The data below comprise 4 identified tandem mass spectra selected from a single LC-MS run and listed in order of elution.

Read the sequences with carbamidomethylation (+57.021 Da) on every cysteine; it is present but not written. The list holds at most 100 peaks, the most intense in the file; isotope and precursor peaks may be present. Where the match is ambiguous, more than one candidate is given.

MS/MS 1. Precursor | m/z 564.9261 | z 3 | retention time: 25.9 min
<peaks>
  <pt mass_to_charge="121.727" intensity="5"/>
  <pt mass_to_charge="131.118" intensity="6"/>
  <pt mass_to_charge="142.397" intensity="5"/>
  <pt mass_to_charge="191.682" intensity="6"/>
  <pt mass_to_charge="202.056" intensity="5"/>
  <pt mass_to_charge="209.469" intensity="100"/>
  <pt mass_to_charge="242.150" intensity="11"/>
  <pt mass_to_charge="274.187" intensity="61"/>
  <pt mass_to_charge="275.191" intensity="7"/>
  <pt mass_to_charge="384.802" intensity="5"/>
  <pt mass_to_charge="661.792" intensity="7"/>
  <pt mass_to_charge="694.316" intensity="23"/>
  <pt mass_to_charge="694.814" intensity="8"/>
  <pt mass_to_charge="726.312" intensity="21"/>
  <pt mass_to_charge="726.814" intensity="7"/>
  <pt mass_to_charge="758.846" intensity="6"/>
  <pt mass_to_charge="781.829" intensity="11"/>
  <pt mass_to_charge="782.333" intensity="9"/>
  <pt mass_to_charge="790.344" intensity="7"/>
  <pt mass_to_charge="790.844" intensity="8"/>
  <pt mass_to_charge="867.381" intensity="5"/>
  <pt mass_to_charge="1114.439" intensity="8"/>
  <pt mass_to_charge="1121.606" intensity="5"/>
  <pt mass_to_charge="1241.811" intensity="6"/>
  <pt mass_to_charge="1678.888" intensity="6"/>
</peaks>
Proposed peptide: IQEWM(+15.99)EERGEDVR 0.90
Theoretical neutral mass: 1691.7573 Da | Neutral mass: 1691.756 Da
Peak assignments:
274.187,y2
694.316,y11-CH4SO++
726.312,y11++
242.150,b2
781.829,y12-NH3++
782.333,y12-NH3++ 13C
790.844,y12++ 13C
694.814,y11-CH4SO++ 13C
726.814,y11++ 13C
661.792,y10++
790.344,y12++
275.191,y2 13C

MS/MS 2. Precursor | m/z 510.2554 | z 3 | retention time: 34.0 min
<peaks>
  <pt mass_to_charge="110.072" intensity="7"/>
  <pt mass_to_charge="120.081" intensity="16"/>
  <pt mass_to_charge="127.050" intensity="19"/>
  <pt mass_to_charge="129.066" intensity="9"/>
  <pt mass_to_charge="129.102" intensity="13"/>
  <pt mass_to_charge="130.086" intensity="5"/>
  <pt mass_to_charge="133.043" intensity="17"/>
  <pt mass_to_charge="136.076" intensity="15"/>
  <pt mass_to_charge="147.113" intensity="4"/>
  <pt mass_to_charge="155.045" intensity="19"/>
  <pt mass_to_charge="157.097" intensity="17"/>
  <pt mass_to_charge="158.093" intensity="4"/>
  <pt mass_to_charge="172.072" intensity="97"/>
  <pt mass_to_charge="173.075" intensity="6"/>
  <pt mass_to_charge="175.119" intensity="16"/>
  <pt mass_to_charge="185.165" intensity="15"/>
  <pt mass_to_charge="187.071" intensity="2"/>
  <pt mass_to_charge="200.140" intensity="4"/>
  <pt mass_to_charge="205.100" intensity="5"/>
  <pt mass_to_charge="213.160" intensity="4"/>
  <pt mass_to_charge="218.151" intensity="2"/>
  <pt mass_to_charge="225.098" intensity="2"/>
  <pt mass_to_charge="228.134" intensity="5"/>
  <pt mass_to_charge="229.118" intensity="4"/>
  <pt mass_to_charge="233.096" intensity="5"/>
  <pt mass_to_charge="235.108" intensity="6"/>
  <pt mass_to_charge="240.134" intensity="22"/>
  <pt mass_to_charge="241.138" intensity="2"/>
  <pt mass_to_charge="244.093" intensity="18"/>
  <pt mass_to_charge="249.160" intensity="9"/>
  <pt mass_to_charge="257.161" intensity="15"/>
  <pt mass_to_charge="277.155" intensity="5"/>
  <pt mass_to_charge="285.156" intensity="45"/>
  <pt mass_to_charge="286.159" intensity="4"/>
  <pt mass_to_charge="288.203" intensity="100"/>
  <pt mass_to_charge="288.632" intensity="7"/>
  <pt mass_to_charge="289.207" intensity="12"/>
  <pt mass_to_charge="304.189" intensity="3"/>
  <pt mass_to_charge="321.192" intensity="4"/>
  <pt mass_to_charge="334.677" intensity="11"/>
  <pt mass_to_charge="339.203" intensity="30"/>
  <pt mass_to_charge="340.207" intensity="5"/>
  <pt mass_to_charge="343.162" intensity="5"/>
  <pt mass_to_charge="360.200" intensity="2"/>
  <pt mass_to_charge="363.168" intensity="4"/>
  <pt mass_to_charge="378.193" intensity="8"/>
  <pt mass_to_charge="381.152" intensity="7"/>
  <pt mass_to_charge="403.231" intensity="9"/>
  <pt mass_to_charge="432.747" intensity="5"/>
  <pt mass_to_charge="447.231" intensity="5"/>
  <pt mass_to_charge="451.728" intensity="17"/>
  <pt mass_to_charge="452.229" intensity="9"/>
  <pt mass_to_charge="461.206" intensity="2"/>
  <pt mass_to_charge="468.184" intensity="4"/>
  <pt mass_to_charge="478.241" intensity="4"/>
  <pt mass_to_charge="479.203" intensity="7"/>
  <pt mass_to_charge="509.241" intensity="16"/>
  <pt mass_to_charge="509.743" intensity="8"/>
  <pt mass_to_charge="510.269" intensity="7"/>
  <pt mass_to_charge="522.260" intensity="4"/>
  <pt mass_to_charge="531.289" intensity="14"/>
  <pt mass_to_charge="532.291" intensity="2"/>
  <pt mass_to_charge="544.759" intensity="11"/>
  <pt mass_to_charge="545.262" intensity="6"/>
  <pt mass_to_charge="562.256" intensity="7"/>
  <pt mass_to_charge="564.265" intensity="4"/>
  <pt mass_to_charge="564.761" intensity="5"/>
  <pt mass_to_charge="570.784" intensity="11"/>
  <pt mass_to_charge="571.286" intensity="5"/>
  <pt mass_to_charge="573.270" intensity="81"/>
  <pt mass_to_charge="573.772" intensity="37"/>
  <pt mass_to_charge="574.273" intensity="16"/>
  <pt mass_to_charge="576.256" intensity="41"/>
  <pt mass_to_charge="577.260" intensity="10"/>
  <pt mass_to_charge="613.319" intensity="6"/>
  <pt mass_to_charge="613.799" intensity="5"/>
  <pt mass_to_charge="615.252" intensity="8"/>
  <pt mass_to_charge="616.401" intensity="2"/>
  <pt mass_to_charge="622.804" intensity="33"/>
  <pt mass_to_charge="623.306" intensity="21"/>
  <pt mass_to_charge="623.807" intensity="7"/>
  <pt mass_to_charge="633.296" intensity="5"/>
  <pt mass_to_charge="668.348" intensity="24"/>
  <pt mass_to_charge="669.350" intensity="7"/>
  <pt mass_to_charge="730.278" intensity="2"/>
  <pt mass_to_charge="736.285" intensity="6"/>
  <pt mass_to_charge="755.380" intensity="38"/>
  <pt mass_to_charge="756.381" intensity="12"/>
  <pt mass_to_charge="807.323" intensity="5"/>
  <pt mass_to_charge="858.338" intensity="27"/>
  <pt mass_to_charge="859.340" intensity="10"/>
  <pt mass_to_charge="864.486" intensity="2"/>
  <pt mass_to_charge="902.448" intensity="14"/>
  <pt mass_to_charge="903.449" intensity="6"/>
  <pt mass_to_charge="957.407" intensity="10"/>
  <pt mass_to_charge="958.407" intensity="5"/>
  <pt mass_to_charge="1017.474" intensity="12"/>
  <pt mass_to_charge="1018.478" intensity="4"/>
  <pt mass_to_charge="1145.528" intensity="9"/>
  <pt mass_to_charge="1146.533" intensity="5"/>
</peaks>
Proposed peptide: GNLVGADFSHQDLR 0.99
Theoretical neutral mass: 1527.7430 Da | Neutral mass: 1527.744 Da
Peak assignments:
288.203,y2
172.072,b2
573.270,y10++
285.156,b3
755.380,y6
573.772,y10++ 13C
622.804,y11++
668.348,y5
623.306,y11++ 13C
155.045,b2-NH3
244.093,int QD
157.097,int VG
451.728,y7++
120.081,imm(F)
574.273,y10++ 13C2
175.119,y1
185.165,int LV-CO
257.161,a3
531.289,y4
902.448,y7
129.102,int VG-CO
1017.474,y8
289.207,y2 13C
756.381,y6 13C
334.677,y5++
544.759,y9++
403.231,y3
1145.528,y10
452.229,y7++ 13C
129.066,int GA
378.193,y6++
669.350,y5 13C
110.072,imm(H)
381.152,int HQD
623.807,y11++ 13C2
903.449,y7 13C
235.108,int FS
173.075,b2 13C
545.262,y9++ 13C
228.134,int NL
1146.533,y10 13C
613.799,y11-H2O++
564.761,y10-NH3++
343.162,int VGAD
200.140,int NL-CO
564.265,y10-H2O++
1018.478,y8 13C
213.160,int LV
468.184,int SHQD
158.093,y1-NH3
286.159,b3 13C
229.118,int DL
225.098,int SH
532.291,y4 13C
187.071,int AD

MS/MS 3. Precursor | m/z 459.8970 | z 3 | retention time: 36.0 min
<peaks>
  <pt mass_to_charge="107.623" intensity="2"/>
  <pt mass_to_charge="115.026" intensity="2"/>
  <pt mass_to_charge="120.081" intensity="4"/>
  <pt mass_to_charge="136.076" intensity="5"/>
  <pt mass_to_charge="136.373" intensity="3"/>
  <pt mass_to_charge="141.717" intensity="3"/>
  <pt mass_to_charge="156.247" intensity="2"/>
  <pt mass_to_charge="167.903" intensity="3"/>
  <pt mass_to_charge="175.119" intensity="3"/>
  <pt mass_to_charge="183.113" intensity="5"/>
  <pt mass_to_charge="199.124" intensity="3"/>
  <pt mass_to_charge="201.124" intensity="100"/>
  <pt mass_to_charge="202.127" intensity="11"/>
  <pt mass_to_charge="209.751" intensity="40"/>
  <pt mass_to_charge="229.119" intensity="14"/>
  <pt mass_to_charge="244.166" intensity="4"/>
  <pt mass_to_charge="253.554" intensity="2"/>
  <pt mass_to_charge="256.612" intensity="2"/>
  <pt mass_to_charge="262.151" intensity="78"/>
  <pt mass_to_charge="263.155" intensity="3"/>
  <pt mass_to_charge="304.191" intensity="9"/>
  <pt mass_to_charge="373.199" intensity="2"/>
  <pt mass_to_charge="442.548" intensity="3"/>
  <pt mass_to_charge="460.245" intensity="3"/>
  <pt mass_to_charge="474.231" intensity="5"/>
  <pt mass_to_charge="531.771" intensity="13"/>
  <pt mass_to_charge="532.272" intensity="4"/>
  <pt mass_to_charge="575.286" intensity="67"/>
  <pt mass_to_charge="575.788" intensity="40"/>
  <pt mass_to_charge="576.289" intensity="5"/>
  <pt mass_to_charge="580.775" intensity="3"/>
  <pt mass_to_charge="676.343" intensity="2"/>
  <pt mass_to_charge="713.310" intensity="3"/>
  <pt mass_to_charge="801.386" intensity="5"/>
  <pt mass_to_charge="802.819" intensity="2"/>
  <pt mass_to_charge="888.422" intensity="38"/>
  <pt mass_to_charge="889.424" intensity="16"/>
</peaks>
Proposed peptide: DLSGFVREPDSR 0.90
Theoretical neutral mass: 1376.6684 Da | Neutral mass: 1376.669 Da
Peak assignments:
201.124,a2
262.151,y2
575.286,y10++
575.788,y10++ 13C
229.119,b2
531.771,y9++
202.127,a2 13C
474.231,y4
576.289,y10++ 13C2
532.272,y9++ 13C
120.081,imm(F)
263.155,y2 13C
175.119,y1

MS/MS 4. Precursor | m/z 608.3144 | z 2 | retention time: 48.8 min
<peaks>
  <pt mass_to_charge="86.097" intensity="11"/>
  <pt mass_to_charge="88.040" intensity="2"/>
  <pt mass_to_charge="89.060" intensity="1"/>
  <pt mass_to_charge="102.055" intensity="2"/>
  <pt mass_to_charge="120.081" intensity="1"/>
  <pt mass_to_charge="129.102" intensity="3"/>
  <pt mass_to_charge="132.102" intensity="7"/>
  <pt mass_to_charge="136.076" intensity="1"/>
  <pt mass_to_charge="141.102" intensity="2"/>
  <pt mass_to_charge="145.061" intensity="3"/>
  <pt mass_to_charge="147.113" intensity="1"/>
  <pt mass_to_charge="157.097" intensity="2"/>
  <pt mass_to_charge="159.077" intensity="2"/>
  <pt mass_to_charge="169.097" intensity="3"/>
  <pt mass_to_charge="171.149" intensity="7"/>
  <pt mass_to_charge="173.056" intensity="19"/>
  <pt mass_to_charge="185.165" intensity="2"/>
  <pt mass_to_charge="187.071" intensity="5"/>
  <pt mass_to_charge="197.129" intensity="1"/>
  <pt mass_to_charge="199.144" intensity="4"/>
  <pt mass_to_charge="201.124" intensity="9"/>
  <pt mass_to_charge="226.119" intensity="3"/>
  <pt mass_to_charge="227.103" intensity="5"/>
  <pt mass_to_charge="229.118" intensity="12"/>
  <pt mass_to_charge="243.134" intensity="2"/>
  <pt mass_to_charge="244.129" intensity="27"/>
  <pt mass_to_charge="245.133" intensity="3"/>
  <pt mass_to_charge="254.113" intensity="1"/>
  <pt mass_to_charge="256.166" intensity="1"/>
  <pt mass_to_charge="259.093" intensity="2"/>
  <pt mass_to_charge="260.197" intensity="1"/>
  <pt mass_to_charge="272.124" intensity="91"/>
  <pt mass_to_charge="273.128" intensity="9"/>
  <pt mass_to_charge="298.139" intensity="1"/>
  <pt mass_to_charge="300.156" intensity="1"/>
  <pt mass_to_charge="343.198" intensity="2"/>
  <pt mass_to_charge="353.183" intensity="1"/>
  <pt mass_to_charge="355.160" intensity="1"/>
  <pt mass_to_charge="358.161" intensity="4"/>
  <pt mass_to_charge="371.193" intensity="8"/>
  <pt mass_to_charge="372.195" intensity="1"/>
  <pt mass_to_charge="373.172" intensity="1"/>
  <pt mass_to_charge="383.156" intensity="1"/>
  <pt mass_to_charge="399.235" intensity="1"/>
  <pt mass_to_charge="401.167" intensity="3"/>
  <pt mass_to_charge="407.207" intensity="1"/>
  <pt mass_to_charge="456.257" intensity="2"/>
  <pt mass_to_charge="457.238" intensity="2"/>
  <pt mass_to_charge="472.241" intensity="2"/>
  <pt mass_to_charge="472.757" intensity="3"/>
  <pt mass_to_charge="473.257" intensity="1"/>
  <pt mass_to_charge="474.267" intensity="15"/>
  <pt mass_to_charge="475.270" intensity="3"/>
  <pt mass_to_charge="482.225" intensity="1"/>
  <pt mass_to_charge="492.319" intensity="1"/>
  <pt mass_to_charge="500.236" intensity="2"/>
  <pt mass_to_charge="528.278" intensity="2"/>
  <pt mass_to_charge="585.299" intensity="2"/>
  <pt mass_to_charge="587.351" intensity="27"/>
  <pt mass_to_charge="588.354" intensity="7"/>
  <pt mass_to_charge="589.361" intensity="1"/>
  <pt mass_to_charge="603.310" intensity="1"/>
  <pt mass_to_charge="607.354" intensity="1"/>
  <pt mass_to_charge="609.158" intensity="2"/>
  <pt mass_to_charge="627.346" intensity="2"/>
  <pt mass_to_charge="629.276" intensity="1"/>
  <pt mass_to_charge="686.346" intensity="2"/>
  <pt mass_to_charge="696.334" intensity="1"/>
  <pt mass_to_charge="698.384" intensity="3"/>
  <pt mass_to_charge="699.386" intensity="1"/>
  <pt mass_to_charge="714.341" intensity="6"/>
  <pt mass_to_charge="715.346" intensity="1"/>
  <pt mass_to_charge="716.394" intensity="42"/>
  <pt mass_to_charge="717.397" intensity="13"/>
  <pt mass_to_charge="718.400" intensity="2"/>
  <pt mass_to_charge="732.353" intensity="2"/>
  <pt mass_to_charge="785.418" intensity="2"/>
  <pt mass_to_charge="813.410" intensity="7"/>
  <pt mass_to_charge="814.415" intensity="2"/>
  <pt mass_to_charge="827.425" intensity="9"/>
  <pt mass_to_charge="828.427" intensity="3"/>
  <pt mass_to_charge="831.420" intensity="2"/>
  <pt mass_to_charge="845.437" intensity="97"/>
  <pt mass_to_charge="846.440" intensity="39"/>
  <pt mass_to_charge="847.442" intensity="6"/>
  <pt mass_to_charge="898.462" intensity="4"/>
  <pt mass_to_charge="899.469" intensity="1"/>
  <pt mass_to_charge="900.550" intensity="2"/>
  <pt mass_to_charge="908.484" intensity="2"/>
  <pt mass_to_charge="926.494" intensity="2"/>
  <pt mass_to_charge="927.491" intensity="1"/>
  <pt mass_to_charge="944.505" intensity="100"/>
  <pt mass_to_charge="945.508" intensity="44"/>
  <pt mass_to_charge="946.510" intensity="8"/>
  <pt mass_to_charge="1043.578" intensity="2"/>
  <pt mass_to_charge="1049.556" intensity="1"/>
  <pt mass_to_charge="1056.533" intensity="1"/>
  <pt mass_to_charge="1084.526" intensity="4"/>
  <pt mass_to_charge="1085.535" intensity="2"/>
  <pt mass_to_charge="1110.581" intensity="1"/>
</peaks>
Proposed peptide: DGVVEEIRGEL 0.99
Theoretical neutral mass: 1214.6143 Da | Neutral mass: 1214.614 Da
Peak assignments:
944.505,y8
845.437,y7
272.124,b3
945.508,y8 13C
716.394,y6
846.440,y7 13C
587.351,y5
244.129,a3
173.056,b2
474.267,y4
717.397,y6 13C
229.118,int VE
86.097,imm(L/I)
201.124,int VE-CO
273.128,b3 13C
827.425,y7-H2O
946.510,y8 13C2
371.193,b4
171.149,int VV-CO
588.354,y5 13C
132.102,y1
847.442,y7 13C2
187.071,int GE
1084.526,b10
898.462,b8
358.161,int VEE
199.144,int VV
828.427,y7-H2O 13C
698.384,y6-H2O
145.061,a2
245.133,a3 13C
129.102,int GV-CO
472.757,y8++
475.270,y4 13C
528.278,int EEIR
102.055,imm(E)
926.494,y8-H2O
472.241,a5
500.236,b5
1085.535,b10 13C
243.134,y2-H2O
718.400,y6 13C2
1043.578,y9
159.077,int GE-CO
457.238,y4-NH3
259.093,int EE
343.198,a4
88.040,a1
456.257,y4-H2O
157.097,int GV
899.469,b8 13C
629.276,b6
254.113,b3-H2O
589.361,y5 13C2
473.257,y8++ 13C
927.491,y8-H2O 13C
482.225,b5-H2O
372.195,b4 13C
1056.533,a10
300.156,y3-H2O
399.235,int EIR
699.386,y6-H2O 13C
256.166,int GVV
353.183,b4-H2O

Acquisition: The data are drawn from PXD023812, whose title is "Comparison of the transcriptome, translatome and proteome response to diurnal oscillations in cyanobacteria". The sample was prepared from Synechocystis sp. PCC 6803 substr. GT-I. The sample: strain: PCC 6803 substrain GT-I; material: cells; medium: BG-11; setting: turbidostat photobioreactor, artificial day-night light regime, 7% CO2. The proteins were cleaved with trypsin. For these measurements the instrument was Q Exactive HF and fragmentation was done by HCD.